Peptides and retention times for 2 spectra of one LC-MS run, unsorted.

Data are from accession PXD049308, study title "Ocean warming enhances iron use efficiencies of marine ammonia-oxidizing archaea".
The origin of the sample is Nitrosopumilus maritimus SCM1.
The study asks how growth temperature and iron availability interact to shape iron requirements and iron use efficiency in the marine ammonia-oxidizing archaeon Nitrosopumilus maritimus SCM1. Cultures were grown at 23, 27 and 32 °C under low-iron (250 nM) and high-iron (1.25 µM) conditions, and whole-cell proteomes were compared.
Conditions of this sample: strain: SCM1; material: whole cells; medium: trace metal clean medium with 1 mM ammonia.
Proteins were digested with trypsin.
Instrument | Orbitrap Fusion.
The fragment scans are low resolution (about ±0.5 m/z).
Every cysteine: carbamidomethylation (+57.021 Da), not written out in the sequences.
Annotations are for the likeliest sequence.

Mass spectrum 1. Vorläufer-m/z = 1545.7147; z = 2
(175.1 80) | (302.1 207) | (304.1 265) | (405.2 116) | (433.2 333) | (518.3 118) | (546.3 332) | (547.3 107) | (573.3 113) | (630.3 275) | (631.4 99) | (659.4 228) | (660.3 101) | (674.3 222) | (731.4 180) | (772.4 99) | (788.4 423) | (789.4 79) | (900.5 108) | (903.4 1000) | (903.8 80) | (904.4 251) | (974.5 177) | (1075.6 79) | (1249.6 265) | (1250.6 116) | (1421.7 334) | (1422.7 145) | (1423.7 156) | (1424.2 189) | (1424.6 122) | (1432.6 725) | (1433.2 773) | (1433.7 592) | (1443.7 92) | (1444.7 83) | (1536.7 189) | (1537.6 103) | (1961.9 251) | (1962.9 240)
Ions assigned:
mz,ion
175.1,y(1)
304.1,y(2)
573.3,y(5)
630.3,y(6)
631.4,y(6) iso1
659.4,b(6)
660.3,b(6) iso1
731.4,y(7)
772.4,b(7)
788.4,y(8)
789.4,y(8) iso1
900.5,b(8)
974.5,y(9)
1075.6,y(10)
1249.6,y(12)
1250.6,y(12) iso1
1421.7,y(14)
1422.7,y(14) iso1
1423.7,b(14)-H2O or y(28)-H2O²⁺
1432.6,y(28)²⁺
1536.7,y(15)
1537.6,y(15) iso1
1961.9,y(19)
1962.9,y(19) iso1
Likeliest peptide: IIPGFMIQGGDPNTIDGDSSTWGTGGPDER
Probability: 99%
Retention time: 40.8 min

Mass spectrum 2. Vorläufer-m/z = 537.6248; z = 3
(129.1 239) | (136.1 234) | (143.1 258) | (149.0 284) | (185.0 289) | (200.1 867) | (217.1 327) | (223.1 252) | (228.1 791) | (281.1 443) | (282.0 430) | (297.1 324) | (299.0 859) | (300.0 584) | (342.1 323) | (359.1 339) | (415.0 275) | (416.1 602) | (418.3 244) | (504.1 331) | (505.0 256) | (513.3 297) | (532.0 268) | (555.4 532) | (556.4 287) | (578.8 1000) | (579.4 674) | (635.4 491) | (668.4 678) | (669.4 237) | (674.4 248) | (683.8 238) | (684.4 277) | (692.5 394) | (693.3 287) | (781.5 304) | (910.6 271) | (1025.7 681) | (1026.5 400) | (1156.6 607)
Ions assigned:
mz,ion
129.1,y(1)-H2O
200.1,a(3)
217.1,y(2)-NH3
228.1,b(3)
342.1,b(4)
416.1,b(8)²⁺
418.3,y(4)
513.3,y(9)²⁺
532.0,prec-H2O³⁺
555.4,y(5)
578.8,y(10)²⁺
635.4,y(11)²⁺
668.4,y(6)
669.4,y(6) iso1
683.8,y(12)-NH3²⁺ or y(12)-H2O²⁺
692.5,y(12)²⁺
781.5,y(7)
910.6,y(8)
1025.7,y(9)
1026.5,y(9) iso1
1156.6,y(10)
Likeliest peptide: GGINLMDEILHLASK
Probability: 99%
Retention time: 56.7 min